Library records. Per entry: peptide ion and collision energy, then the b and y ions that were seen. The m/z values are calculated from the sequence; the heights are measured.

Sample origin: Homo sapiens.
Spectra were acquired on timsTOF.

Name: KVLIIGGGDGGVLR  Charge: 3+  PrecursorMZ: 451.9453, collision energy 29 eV
-----
284.22=0.169 (b(5)++)
288.20=0.247 (y(2)+)
341.25=0.150 (b(3)+)
387.27=0.617 (y(3)+)
394.21=0.284 (y(9)++)
444.29=0.395 (y(4)+)
454.34=1.000 (b(4)+)
501.31=0.591 (y(5)+)
567.42=0.099 (b(5)+)
616.34=0.208 (y(6)+)
624.44=0.092 (b(6)+)
673.36=0.376 (y(7)+)
681.47=0.125 (b(7)+)
730.38=0.106 (y(8)+)
738.49=0.097 (b(8)+)
787.41=0.589 (y(9)+)
853.51=0.203 (b(9)+)
900.49=0.196 (y(10)+)
1013.57=0.102 (y(11)+)
-----

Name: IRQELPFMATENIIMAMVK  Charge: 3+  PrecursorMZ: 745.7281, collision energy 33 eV
-----
320.69=0.760 (b(5)++)
369.22=0.475 (b(6)++)
377.22=0.268 (y(3)+)
442.75=0.536 (b(7)++)
448.26=0.324 (y(4)+)
508.27=0.659 (b(8)++)
524.78=0.307 (y(9)++)
527.29=0.324 (b(4)+)
543.79=1.000 (b(9)++)
575.30=0.291 (y(10)++)
579.30=0.676 (y(5)+)
594.32=0.497 (b(10)++)
640.38=0.654 (b(5)+)
658.84=0.905 (b(11)++)
676.34=0.469 (y(12)++)
692.38=0.760 (y(6)+)
715.86=0.721 (b(12)++)
737.43=0.279 (b(6)+)
772.40=0.341 (b(13)++)
798.40=0.503 (y(14)++)
805.47=0.559 (y(7)+)
884.50=0.257 (b(7)+)
894.46=0.497 (b(15)++)
919.47=0.246 (y(16)++)
919.51=0.346 (y(8)+)
929.98=0.559 (b(16)++)
1015.54=0.486 (b(8)+)
1048.55=0.246 (y(9)+)
1086.58=0.419 (b(9)+)
1149.60=0.374 (y(10)+)
1187.62=0.218 (b(10)+)
1220.64=0.480 (y(11)+)
1316.67=0.257 (b(11)+)
1351.68=0.643 (y(12)+)
-----

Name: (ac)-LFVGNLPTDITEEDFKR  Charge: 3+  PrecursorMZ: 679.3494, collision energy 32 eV
-----
303.17=1.000 (b(2)+)
402.24=0.337 (b(3)+)
459.26=0.185 (b(4)+)
462.72=0.129 (y(7)++)
565.31=0.332 (y(4)+)
573.30=0.303 (b(5)+)
627.30=0.376 (y(10)++)
675.83=0.775 (y(11)++)
686.39=0.382 (b(6)+)
694.35=0.259 (y(5)+)
732.37=0.820 (y(12)++)
789.39=0.489 (y(13)++)
817.90=0.668 (y(14)++)
823.39=1.000 (y(6)+)
867.44=0.421 (y(15)++)
924.44=0.472 (y(7)+)
940.97=0.573 (y(16)++)
999.51=0.365 (b(9)+)
1037.53=0.225 (y(8)+)
1152.55=0.337 (y(9)+)
1253.60=0.281 (y(10)+)
1350.65=0.253 (y(11)+)
1634.80=0.185 (y(14)+)
-----

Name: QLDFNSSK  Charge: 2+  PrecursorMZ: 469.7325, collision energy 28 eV
-----
234.14=0.147 (y(2)+)
321.18=0.154 (y(3)+)
435.22=0.314 (y(4)+)
504.25=0.152 (b(4)+)
582.29=0.235 (y(5)+)
618.29=0.116 (b(5)+)
697.32=1.000 (y(6)+)
792.35=0.075 (b(7)+)
810.40=0.097 (y(7)+)
-----

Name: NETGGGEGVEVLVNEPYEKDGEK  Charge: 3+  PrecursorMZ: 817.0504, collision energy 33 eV
-----
244.09=0.721 (b(2)+)
345.14=0.700 (b(3)+)
402.16=0.821 (b(4)+)
459.18=0.336 (b(5)+)
483.23=1.000 (y(8)++)
516.20=0.428 (b(6)+)
576.30=0.507 (y(5)+)
645.25=0.686 (b(7)+)
824.91=0.421 (y(14)++)
868.40=0.414 (y(7)+)
902.95=0.464 (y(16)++)
930.38=0.393 (b(10)+)
965.46=0.479 (y(8)+)
967.47=0.579 (y(17)++)
995.98=0.536 (y(18)++)
1024.49=0.836 (y(19)++)
1053.01=0.857 (y(20)++)
1094.50=0.564 (y(9)+)
1103.53=0.836 (y(21)++)
1142.53=0.643 (b(12)+)
-----

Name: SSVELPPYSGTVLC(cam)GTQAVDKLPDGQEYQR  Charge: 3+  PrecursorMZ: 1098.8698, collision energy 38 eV
-----
274.14=0.536 (b(3)+)
403.18=0.669 (b(4)+)
516.27=1.000 (b(5)+)
613.32=0.220 (b(6)+)
617.31=0.425 (y(10)++)
780.36=0.496 (y(6)+)
873.44=0.165 (b(8)+)
874.43=0.339 (y(15)++)
960.47=0.146 (b(9)+)
1017.49=0.268 (b(10)+)
1118.54=0.205 (b(11)+)
1152.08=0.311 (b(22)++)
1168.07=0.335 (y(21)++)
1211.59=0.394 (y(22)++)
1341.65=0.146 (y(24)++)
1390.17=0.618 (y(25)++)
1446.71=0.201 (y(26)++)
1447.72=0.240 (y(12)+)
-----

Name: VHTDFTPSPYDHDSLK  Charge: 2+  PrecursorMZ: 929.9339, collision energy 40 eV
-----
237.13=1.000 (b(2)+)
453.21=0.909 (b(4)+)
462.26=0.765 (y(4)+)
599.31=0.348 (y(5)+)
600.28=0.470 (b(5)+)
701.33=0.705 (b(6)+)
714.34=0.682 (y(6)+)
877.41=0.621 (y(7)+)
1061.49=0.379 (y(9)+)
1145.53=0.447 (b(10)+)
1158.54=0.742 (y(10)+)
1260.55=0.538 (b(11)+)
1622.73=0.386 (y(14)+)
-----

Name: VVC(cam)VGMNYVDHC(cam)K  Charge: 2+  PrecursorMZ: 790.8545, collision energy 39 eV
-----
307.14=0.545 (y(2)+)
359.17=1.000 (b(3)+)
444.20=0.364 (y(3)+)
458.24=0.727 (b(4)+)
515.26=0.477 (b(5)+)
559.23=0.553 (y(4)+)
646.31=0.523 (b(6)+)
658.30=0.651 (y(5)+)
821.36=0.742 (y(6)+)
935.40=0.659 (y(7)+)
1066.44=0.674 (y(8)+)
1123.47=0.758 (y(9)+)
1137.51=0.273 (b(10)+)
1222.53=0.606 (y(10)+)
1382.56=0.326 (y(11)+)
1434.60=0.288 (b(12)+)
-----

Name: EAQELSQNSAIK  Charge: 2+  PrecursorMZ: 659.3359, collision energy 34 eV
-----
260.20=0.139 (y(2)+)
329.15=0.113 (b(3)+)
331.23=0.204 (y(3)+)
418.27=0.207 (y(4)+)
458.19=0.154 (b(4)+)
532.31=0.299 (y(5)+)
571.27=0.103 (b(5)+)
658.30=0.083 (b(6)+)
660.37=0.158 (y(6)+)
747.40=1.000 (y(7)+)
786.36=0.274 (b(7)+)
860.48=0.326 (y(8)+)
987.44=0.271 (b(9)+)
989.53=0.352 (y(9)+)
1058.47=0.075 (b(10)+)
1117.58=0.129 (y(10)+)
1171.56=0.084 (b(11)+)
-----